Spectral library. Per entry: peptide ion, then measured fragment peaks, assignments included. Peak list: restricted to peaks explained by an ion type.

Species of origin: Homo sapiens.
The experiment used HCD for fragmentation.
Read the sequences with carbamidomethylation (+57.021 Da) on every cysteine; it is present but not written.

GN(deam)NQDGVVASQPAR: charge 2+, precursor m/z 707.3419
101.071 37 immonium Q
169.096 21 int(PA)
173.056 74 b2
175.119 184 y1
230.077 109 int(N(deam)N)
243.110 34 int(NQ)
244.094 32 int(QD)
246.157 37 y2
269.088 84 b3-H2O
270.071 30 b3-NH3
272.124 31 int(DGV)
287.100 285 b3
301.116 27 int(QDG)
326.182 170 y3-NH3
343.209 438 y3
358.135 31 int(N(deam)NQ)
398.129 109 b4-NH3
415.157 67 b4
471.268 103 y4
512.170 26 b5-H2O
513.157 77 b5-NH3
530.184 29 b5
558.301 262 y5
570.179 71 b6-NH3
629.338 793 y6
728.406 999 y7
827.470 167 y8
884.495 532 y9
999.522 385 y10
1127.578 140 y11
Estimated confidence: confident

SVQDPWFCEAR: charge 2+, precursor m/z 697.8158
101.072 192 immonium Q
120.082 33 immonium F
159.092 43 immonium W
159.114 568 a2
175.120 95 y1
187.109 217 b2
216.099 43 int(QD-CO)
244.094 372 int(QD)
246.157 78 y2
256.146 38 int(PW-CO)
284.140 81 int(PW)
315.168 81 b3
375.202 31 y3
430.196 76 b4
483.221 198 y7++
535.232 139 y4
595.759 111 y9-H2O++
682.302 243 y5
868.382 132 y6
948.400 12 y7-NH3
965.435 999 y7
1080.461 245 y8
1208.522 153 y9
Estimated confidence: confident